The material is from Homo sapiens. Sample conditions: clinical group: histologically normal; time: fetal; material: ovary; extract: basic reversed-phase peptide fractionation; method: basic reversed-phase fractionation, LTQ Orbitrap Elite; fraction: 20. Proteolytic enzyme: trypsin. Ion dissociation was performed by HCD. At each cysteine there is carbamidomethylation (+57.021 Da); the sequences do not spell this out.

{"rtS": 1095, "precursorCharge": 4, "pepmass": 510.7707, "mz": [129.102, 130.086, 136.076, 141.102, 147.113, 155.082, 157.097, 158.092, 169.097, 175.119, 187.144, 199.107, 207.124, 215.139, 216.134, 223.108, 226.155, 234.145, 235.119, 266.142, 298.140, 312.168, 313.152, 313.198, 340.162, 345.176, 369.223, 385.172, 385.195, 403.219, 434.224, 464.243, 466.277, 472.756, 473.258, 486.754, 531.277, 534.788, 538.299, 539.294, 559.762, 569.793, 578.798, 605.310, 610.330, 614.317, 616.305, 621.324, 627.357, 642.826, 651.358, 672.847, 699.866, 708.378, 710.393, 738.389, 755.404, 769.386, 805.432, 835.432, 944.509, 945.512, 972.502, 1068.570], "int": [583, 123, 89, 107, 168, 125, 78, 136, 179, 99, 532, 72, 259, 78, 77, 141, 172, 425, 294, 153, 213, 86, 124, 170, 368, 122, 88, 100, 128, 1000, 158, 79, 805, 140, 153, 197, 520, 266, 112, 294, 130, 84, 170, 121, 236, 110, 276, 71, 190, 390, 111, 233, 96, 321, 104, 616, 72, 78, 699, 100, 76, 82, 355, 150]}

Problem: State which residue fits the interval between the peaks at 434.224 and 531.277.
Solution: The gap equals 97.053 and corresponds to proline (P), which has a residue mass of 97.053.

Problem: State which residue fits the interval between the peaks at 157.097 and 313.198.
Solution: Difference 156.101, in line with arginine (R) (residue mass 156.101).

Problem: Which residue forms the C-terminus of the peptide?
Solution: It is lysine (K).

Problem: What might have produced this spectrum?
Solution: (carb)-LRPEAQPHPSAGPKPAESK
Confidence in the match: confident, 99%

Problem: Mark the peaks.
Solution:
y1	147.113
y2	234.145
y4	434.224
y5	531.277
y5 2+	266.142
y11	1068.570
y11 2+	534.788
b1	157.097
b2	313.198
b4	539.294
b5	610.330
b6	738.389
b8	972.502
b8 2+	486.754
b10 2+	578.798
b11 2+	614.317
b12 2+	642.826
b14 2+	755.404
y1-NH3	130.086
y2-H2O	216.134
y3-H2O	345.176
b10-H2O 2+	569.793
b11-H2O 2+	605.310
a1	129.102
a6	710.393
a8	944.509
int PA-CO	141.102
int GP	155.082
int PA	169.097
int PH-CO	207.124
int PK	226.155
int PH	235.119
int PEA	298.140
int PSAG	313.152
int PAES	385.172
int PSAGPK	538.299
a8 isotope	945.512

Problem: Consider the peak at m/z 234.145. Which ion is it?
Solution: The peak at m/z 234.145 is the ion y2, which here means the last 2 residues (SK), charge 1+.

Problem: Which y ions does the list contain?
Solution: y1, y2, y4, y5 and y11.

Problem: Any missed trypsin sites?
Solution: None present.